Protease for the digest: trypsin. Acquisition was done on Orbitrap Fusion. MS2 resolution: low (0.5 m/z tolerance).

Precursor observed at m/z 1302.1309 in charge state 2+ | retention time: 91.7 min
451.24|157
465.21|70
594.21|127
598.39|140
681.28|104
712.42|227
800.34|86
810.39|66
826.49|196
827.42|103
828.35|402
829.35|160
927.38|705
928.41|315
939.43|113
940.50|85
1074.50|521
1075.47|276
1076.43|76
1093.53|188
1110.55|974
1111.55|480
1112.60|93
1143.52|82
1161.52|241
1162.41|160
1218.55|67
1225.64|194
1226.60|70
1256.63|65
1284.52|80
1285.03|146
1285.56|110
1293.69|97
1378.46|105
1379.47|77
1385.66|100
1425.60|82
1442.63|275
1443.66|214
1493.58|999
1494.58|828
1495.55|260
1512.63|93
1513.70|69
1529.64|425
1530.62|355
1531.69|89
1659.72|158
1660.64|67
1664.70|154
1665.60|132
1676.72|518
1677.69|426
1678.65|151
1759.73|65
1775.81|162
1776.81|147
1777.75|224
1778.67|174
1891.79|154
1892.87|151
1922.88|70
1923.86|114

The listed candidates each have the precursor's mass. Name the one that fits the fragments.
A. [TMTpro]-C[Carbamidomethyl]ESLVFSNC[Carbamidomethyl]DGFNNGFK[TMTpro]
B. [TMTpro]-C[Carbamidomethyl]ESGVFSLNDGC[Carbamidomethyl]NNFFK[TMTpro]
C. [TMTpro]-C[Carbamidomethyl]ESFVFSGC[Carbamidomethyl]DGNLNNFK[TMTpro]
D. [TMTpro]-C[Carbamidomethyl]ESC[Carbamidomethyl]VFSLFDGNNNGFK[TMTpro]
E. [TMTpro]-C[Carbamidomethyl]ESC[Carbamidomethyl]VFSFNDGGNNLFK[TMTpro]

Answer C: [TMTpro]-C[Carbamidomethyl]ESFVFSGC[Carbamidomethyl]DGNLNNFK[TMTpro].

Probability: 99%
Ion assignments: y1 +K[TMTpro] = 451.24; y2 +F = 598.39; y3 +N = 712.42; y4 +N = 826.49; y5 +L = 939.43; y7 +GN = 1110.55; y8 +D = 1225.64; y9 +C[Carbamidomethyl] = 1385.66; y10 +G = 1442.63; y11 +S = 1529.64; y12 +F = 1676.72; y13 +V = 1775.81; y14 +F = 1922.88; b1 +[TMTpro]-C[Carbamidomethyl] = 465.21; b2 +E = 594.21; b3 +S = 681.28; b4 +F = 828.35; b5 +V = 927.38; b6 +F = 1074.50; b7 +S = 1161.52; b8 +G = 1218.55; b9 +C[Carbamidomethyl] = 1378.46; b10 +D = 1493.58; b12 +GN = 1664.70; b13 +L = 1777.75; b14 +N = 1891.79; y7-17 = 1093.53; y10-17 = 1425.60; y11-17 = 1512.63; y12-17 = 1659.72; b4-18 = 810.39; b7-18 = 1143.52; b13-18 = 1759.73; a4 = 800.34; y4 M+1 = 827.42; b4 M+1 = 829.35; b5 M+1 = 928.41; y5 M+1 = 940.50; b6 M+1 = 1075.47; y7 M+1 = 1111.55; b7 M+1 = 1162.41; y8 M+1 = 1226.60; b9 M+1 = 1379.47; y10 M+1 = 1443.66; b10 M+1 = 1494.58; y11-17 M+1 = 1513.70; y11 M+1 = 1530.62; y12-17 M+1 = 1660.64; b12 M+1 = 1665.60; y12 M+1 = 1677.69; y13 M+1 = 1776.81; b13 M+1 = 1778.67; b14 M+1 = 1892.87